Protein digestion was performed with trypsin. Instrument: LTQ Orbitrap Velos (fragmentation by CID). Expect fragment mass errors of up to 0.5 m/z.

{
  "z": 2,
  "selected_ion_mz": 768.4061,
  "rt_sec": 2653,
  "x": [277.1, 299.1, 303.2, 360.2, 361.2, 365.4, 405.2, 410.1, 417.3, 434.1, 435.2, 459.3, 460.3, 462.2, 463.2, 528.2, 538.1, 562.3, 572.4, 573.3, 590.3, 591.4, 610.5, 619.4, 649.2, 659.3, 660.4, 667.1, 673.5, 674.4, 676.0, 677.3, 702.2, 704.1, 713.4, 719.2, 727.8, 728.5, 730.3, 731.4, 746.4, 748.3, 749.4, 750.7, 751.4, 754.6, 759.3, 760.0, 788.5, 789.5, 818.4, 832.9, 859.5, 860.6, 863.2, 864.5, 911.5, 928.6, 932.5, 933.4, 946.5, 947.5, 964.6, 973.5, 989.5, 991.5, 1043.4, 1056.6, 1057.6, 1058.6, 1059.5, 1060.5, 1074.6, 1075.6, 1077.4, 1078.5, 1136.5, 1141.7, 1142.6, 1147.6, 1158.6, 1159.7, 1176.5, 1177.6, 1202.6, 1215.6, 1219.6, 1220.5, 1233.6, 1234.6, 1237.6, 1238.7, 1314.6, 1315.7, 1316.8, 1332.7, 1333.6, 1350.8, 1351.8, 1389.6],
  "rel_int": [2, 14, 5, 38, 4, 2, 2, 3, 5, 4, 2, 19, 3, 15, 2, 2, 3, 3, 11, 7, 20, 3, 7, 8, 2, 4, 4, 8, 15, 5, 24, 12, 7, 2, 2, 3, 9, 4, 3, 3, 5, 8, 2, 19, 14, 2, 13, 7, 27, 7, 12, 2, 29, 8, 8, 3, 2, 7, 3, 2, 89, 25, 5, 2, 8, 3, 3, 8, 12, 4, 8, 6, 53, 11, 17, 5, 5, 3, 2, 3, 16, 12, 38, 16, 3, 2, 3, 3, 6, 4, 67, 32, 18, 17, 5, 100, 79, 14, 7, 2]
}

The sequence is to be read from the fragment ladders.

The precursor appears at m/z 768.4061 with charge 2+; its neutral mass is 1534.798 Da.

y-ion series, C-terminus onward, starting at 19.018 (water plus a proton):
y? 303.2: +284.2 = tentatively F + H, or H + M(+15.99), or K/Q + R, order unknown
y? 360.2: +57.0 = G
y? 459.3: +99.1 = V
y? 572.4: +113.1 = L/I
y? 673.5: +101.1 = T
y? 788.5: +115.0 = D
y? 859.5: +71.0 = A
y? 946.5: +87.0 = S
y? 1074.6: +128.1 = K/Q
y? 1237.6: +163.0 = Y
y? 1350.8: +113.2 = L/I
Step from the last y ion to MH+: 185.0 = tentatively A + N, or G + K/Q, order unknown

b ladder, starting at 1.007 for a proton, read from the N-terminus:
b? 299.1: +298.1 = an open gap
b? 462.2: +163.1 = Y
b? 590.3: +128.1 = K/Q
b? 677.3: +87.0 = S
b? 748.3: +71.0 = A
b? 1077.4: +329.1 = an open gap
b? 1176.5: +99.1 = V
b? 1233.6: +57.1 = G
b? 1332.7: +99.1 = V
b? 1389.6: +56.9 = G
Delta (MH+ - H2O - last b): 128.2 = K/Q

What the steps support is [185.0 Da]LY(K/Q)SADTLVGVG(K/Q); they leave the rest open. Read L as L or I.

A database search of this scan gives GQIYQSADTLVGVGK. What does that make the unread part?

- GQ: calculated 185.080, observed 185.0
Whole peptide: calculated 1534.799 Da, measured 1534.798.

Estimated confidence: confident
Peak identities:
b3	299.1
y3	303.2
y4	360.2
y4 M+1	361.2
a4	434.1
y5	459.3
y5 M+1	460.3
b4	462.2
b4 M+1	463.2
a5	562.3
y6	572.4
b5	590.3
b5 M+1	591.4
a6	649.2
b6-H2O	659.3
y7	673.5
y7 M+1	674.4
y13(2+)	676.0
b6	677.3
b7-H2O	730.3
b7	748.3
b7 M+1	749.4
precursor-H2O(2+)	759.3
y8	788.5
y8 M+1	789.5
y9	859.5
y9 M+1	860.6
y10	946.5
y10 M+1	947.5
y11-H2O	1056.6
y11-NH3	1057.6
y11-NH3 M+1	1058.6
b10-H2O	1059.5
y11	1074.6
y11 M+1	1075.6
b10	1077.4
b10 M+1	1078.5
b11-H2O	1158.6
b11-H2O M+1	1159.7
b11	1176.5
b11 M+1	1177.6
b12-H2O	1215.6
y12-H2O	1219.6
b12	1233.6
b12 M+1	1234.6
y12	1237.6
y12 M+1	1238.7
b13-H2O	1314.6
b13	1332.7
b13 M+1	1333.6
y13	1350.8
y13 M+1	1351.8
b14	1389.6